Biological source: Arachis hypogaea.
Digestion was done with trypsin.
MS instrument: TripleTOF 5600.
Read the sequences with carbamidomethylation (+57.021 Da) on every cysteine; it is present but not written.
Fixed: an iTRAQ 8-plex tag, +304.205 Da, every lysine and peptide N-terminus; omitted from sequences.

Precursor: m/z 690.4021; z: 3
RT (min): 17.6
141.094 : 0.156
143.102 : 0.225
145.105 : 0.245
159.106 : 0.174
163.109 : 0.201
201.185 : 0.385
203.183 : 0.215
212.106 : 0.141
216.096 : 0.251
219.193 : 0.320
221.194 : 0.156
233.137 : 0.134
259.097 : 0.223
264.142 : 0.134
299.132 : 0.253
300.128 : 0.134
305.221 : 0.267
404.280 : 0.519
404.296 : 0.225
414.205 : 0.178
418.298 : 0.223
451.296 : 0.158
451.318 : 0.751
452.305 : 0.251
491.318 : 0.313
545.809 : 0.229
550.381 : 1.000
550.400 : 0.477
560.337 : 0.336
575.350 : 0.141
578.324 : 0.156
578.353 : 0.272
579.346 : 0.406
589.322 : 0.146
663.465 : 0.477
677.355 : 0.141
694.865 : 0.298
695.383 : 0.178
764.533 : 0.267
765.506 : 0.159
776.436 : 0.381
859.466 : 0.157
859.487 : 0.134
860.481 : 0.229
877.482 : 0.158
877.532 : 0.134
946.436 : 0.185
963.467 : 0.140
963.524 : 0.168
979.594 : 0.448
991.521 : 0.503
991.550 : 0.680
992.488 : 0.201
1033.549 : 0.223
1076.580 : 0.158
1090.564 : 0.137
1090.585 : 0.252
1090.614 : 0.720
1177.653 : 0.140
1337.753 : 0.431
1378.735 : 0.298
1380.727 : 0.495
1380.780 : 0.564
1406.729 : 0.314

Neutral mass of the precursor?
2068.184 Da, which is the difference m/z − 1.00728 multiplied by 3.

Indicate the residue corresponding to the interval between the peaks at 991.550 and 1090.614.
Gap of 99.064 observed, consistent with residue mass 99.068 for valine (V).

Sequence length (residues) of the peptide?
Peptide length = 14 residues.

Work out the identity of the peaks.
m/z 451.32: y(1) +K
m/z 550.38: y(2) +V
m/z 663.47: y(3) +L
m/z 764.53: y(4) +T
m/z 979.59: y(6) +SQ
m/z 404.28: b(1) +V
m/z 491.32: b(2) +S
m/z 578.35: b(3) +S
m/z 776.44: b(5) +PT
m/z 877.48: b(6) +T
m/z 991.55: b(7) +N
m/z 1090.61: b(8) +V
m/z 1177.65: b(9) +S
m/z 1406.73: b(11) +QT
m/z 560.34: b(3)-H2O
m/z 859.49: b(6)-H2O

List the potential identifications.
VSSPTTNVSQTLVK
Probability: 99%

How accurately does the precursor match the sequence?
We calculate m/z 690.4069, so the error is -7.0 ppm.